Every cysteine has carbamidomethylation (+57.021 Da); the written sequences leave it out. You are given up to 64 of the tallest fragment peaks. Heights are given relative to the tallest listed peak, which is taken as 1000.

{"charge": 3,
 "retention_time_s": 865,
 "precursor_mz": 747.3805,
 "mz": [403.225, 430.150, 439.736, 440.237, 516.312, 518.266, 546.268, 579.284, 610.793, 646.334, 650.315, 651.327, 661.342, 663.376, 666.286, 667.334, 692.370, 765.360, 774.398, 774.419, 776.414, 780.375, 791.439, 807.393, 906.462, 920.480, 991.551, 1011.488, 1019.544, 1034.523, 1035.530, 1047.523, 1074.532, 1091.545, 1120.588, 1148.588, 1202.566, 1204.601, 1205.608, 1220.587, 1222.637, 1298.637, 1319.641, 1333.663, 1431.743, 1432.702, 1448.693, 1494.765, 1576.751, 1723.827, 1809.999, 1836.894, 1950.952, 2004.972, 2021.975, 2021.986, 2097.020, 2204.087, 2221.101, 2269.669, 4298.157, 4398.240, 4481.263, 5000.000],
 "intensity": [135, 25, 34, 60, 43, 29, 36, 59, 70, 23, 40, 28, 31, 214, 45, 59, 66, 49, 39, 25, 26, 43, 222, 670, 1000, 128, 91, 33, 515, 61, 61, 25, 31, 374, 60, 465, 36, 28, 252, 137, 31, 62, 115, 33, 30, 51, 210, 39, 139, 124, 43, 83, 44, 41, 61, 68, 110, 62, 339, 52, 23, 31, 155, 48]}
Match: no confident match
Measured neutral mass: 2239.120 Da

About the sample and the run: Protease for the digest: trypsin. Spectra were recorded on timsTOF Pro using CID fragmentation.